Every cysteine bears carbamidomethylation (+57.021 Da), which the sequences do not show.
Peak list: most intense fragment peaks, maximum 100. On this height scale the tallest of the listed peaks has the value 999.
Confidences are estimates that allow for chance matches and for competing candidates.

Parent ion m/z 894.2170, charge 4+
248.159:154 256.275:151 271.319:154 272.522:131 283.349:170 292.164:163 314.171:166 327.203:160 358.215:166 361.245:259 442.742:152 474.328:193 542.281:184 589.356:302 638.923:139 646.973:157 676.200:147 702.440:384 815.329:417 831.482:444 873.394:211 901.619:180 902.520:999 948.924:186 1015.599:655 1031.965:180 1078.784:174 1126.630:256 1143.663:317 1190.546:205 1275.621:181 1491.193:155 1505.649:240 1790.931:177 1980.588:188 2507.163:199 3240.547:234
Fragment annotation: {"y2": 248.159, "y3": 361.245, "y4": 474.328, "y5": 589.356, "y6": 702.440, "y7": 831.482, "y8": 902.520, "y9": 1015.599, "y10": 1143.663, "b3": 358.215, "b8": 873.394, "b19++": 1031.965, "y10-NH3": 1126.630, "int. IAE": 314.171, "int. ALAA": 327.203}
Interpretation: LLMEADEATFEDTAHAFVALAAIQIAEIDLLTK
Match probability: 90%
Elemental formula: C161H257N37O52S
Calculated mass: 3572.8324 Da
Precursor mass error: +1.8 ppm
Intensity explained: 54%
Residues the ladder does not order: L1-M3, E4-A8, T9-A19, L20-I23, T32-K33

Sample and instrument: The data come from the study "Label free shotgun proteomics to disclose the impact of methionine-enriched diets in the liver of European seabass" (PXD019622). In terms of species, the sample is from Dicentrarchus labrax. Conditions of this sample: material: liver; time: 85 days of feeding. The digesting enzyme was trypsin. Data acquired on Q Exactive.